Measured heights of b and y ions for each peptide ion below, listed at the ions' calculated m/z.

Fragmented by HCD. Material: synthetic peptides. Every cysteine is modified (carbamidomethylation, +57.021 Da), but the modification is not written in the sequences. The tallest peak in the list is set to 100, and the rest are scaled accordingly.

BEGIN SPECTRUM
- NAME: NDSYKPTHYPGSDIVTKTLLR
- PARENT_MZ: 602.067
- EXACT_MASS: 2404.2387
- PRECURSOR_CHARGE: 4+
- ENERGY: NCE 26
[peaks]
	[230.0771,11] [b_2]
	[366.2423,3] [y_6^2]
	[433.9259,14] [y_12^3]
	[472.2170,22] [b_8^2]
	[472.3186,5] [y_8^2]
	[488.2803,5] [y_13^3]
	[502.3347,8] [y_4]
	[553.7487,24] [b_9^2]
	[600.0001,14] [y_16^3]
	[630.4297,3] [y_5]
	[642.6984,3] [y_17^3]
	[650.3852,100] [y_12^2]
	[674.3018,5] [b_12^2]
	[697.0529,5] [y_18^3]
	[726.0635,16] [y_19^3]
	[731.4774,8] [y_6]
	[731.8153,8] [b_13^2]
	[764.4059,8] [y_20^3]
	[788.3574,8] [b_14^2]
	[899.4965,5] [y_16^2]
	[943.4268,5] [b_8]
END SPECTRUM

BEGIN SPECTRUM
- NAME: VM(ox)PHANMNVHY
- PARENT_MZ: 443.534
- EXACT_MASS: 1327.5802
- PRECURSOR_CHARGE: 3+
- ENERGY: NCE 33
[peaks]
	[182.0812,41] [y_1]
	[241.1150,7] [b_4^2]
	[247.1111,13] [b_2]
	[319.1401,100] [y_2]
	[333.6550,7] [b_6^2]
	[418.2085,10] [y_3]
	[456.1967,4] [b_8^2]
	[481.2228,7] [b_4]
	[493.2191,57] [y_8^2]
	[532.2514,13] [y_4]
	[541.7454,20] [y_9^2]
	[615.2631,3] [y_10^2]
	[663.2919,10] [y_5]
	[666.3028,6] [b_6]
	[777.3348,17] [y_6]
	[797.3433,4] [b_7]
	[848.3719,34] [y_7]
	[911.3862,16] [b_8]
	[985.4308,9] [y_8]
END SPECTRUM

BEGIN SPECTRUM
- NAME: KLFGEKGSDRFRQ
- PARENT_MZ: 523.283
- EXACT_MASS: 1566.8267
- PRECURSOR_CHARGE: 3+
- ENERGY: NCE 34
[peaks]
	[147.0764,29] [y_1]
	[242.1863,5] [b_2]
	[303.6772,3] [y_4^2]
	[433.2174,2] [y_7^2]
	[497.2649,11] [y_8^2]
	[561.7861,3] [y_9^2]
	[575.3188,1] [b_5]
	[590.2969,23] [y_10^2]
	[606.3470,4] [y_4]
	[663.8311,100] [y_11^2]
	[720.3731,58] [y_12^2]
	[721.3740,13] [y_5]
END SPECTRUM

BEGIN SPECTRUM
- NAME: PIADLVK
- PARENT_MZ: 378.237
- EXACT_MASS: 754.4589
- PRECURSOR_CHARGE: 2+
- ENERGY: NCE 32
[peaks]
	[147.1128,68] [y_1]
	[211.1441,43] [b_2]
	[246.1812,49] [y_2]
	[282.1812,21] [b_3]
	[359.2653,19] [y_3]
	[397.2082,81] [b_4]
	[474.2922,12] [y_4]
	[510.2922,21] [b_5]
	[545.3293,100] [y_5]
	[658.4134,89] [y_6]
END SPECTRUM